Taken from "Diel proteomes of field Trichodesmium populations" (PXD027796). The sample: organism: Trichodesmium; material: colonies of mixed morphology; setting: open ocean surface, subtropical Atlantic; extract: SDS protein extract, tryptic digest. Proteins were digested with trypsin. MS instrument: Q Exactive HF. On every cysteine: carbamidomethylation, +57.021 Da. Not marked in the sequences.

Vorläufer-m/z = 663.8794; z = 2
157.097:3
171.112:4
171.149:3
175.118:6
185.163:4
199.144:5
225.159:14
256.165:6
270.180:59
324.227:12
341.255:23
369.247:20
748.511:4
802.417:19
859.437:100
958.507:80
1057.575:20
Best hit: VGLVVGGSNLQQR, 99%
Mass error: +2.0 ppm; Bonds covered: 6 of 12; Order taken from the database: V1-G2, G7-Q12
Identified fragments: 859.44 y8; 958.51 y9; 270.18 b3; 341.26 a4; 369.25 b4; 1057.58 y10; 802.42 y7; 175.12 y1; 256.17 internal VVG; 199.14 internal VV; 171.11 internal GL; 171.15 internal VV-CO; 157.10 b2